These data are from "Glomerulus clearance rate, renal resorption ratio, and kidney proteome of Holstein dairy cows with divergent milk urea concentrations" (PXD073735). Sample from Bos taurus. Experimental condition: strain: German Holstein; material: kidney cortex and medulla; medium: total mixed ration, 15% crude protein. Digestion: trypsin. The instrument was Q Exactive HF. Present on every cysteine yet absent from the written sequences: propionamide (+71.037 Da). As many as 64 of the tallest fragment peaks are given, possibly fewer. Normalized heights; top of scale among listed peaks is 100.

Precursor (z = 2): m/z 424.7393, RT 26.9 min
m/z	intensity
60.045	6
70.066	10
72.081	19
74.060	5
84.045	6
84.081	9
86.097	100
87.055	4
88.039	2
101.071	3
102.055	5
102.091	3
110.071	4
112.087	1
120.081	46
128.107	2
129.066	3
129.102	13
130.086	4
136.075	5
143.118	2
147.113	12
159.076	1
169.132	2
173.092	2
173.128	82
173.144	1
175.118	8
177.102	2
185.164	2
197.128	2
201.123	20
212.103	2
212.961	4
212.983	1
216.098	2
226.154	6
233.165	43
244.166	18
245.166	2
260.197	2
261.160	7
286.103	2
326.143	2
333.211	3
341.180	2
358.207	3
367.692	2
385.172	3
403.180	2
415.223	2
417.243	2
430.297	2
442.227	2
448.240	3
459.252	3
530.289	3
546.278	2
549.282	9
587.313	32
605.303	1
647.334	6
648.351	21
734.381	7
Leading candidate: LFGATNPK with an M+1 precursor (highly likely, 90%)
Mods: none | Elemental formula: C39H62N10O11 | Calculated mass: 846.4600 Da | Share of listed intensity explained: 59% | Bond coverage: 7 of 7 | Observed mass: 847.464 Da (M+1 peak) | Order not shown by the fragments: none
Annotated peaks: 70.07 imm. P; 74.06 imm. T; 84.08 imm. K-NH3; 86.10 imm. L/I; 87.06 imm. N; 101.07 int(GA-CO); 120.08 imm. F; 129.07 int(GA); 129.10 y1-H2O; 130.09 y1-NH3; 147.11 y1; 173.09 int(AT); 212.10 int(NP); 216.10 int(TN); 226.15 y2-H2O; 233.17 a2; 244.17 y2; 261.16 b2; 341.18 y3-NH3; 358.21 y3; 367.69 y7++; 442.23 y4-NH3; 459.25 y4; 530.29 y5; 587.31 y6; 734.38 y7
Probably co-isolated: SIVTDSVK/2 at m/z 424.74, with 201.12 b2; 333.21 y3; 448.24 y4; 549.28 y5; 648.35 y6